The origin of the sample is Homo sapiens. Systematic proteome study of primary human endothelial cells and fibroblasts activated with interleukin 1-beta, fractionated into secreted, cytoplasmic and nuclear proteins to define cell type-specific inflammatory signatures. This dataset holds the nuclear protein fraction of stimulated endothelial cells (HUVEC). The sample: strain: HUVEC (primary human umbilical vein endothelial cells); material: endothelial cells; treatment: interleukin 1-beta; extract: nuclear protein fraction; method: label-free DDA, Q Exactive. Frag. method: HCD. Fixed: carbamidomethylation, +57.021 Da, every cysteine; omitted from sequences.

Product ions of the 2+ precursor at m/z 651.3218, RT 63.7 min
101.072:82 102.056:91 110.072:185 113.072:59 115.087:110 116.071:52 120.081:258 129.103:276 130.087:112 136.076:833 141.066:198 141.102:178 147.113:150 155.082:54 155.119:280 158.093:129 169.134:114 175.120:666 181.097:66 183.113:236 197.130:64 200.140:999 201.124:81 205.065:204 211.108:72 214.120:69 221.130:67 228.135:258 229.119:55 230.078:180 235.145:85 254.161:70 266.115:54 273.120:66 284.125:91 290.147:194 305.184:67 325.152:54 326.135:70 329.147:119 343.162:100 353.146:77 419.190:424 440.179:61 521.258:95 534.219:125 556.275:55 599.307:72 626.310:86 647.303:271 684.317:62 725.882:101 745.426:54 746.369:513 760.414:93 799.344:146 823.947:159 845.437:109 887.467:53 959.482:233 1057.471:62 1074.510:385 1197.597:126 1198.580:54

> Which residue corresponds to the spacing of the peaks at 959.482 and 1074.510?
They sit 115.028 apart, and that matches aspartate (D) (residue mass 115.027).

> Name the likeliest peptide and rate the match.
1. NIDNVVLDEDR	99%

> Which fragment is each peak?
{"imm. E": 102.056, "y1-NH3": 158.093, "y1": 175.120, "a2": 200.140, "internal ID-CO": 201.124, "b2-NH3": 211.108, "internal NV": 214.120, "b2": 228.135, "internal ID": 229.119, "internal DN": 230.078, "y2-NH3": 273.120, "y2": 290.147, "b3-H2O": 325.152, "b3-NH3": 326.135, "internal DNV": 329.147, "b3": 343.162, "y3": 419.190, "b4-NH3": 440.179, "y4": 534.219, "b5": 556.275, "y5": 647.303, "y6": 746.369, "y7": 845.437, "y8": 959.482, "y9": 1074.510}

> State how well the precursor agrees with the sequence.
With a calculated m/z of 651.3202, the error comes to +2.4 ppm.

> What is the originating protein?
Transcription elongation factor SPT5 (SUPT5H, O00267), residues 109 to 119.